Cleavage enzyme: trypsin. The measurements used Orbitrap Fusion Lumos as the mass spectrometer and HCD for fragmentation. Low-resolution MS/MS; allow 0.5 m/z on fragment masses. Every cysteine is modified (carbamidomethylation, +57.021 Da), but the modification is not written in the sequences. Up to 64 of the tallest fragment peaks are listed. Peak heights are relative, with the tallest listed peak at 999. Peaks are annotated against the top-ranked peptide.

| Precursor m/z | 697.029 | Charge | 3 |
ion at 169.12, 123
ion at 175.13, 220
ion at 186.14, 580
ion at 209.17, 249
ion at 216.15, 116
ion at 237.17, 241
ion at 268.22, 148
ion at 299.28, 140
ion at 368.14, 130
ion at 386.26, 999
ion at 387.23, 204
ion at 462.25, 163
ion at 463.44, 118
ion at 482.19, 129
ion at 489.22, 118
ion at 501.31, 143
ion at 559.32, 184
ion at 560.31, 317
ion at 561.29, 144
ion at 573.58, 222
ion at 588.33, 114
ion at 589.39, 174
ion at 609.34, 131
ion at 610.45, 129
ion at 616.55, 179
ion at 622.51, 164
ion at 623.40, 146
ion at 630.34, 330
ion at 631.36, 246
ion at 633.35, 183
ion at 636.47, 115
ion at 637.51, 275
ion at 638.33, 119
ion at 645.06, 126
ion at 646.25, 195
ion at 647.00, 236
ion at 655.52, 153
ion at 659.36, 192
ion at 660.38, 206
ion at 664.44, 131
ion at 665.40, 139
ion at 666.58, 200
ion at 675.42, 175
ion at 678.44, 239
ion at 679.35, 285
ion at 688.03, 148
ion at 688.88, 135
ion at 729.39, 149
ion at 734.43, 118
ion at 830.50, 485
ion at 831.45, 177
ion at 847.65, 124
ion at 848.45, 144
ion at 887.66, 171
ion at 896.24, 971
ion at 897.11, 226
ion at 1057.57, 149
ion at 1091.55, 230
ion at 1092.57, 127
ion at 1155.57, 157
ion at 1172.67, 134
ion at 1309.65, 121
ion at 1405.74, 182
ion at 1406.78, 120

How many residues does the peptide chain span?
It contains 19 residues.

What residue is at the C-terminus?
R, arginine.

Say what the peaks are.
y1 at 175.13; y3 at 386.26; y4 at 501.31; y5 at 630.34; y6 at 729.39; y7 at 830.50; y9 at 1057.57; y10 at 1172.67; y11 at 1309.65; y11²⁺ at 655.52; y15²⁺ at 847.65; y16²⁺ at 896.24; b3 at 299.28; b7 at 665.40; a7 at 637.51; y3 13C at 387.23; y7 13C at 831.45

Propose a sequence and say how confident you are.
LGKPAVVDHDNITVEDPNR
How sure: almost certain

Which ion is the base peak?
The annotation at m/z 386.26 is y3, which stands for the last 3 residues (PNR), charge 1+.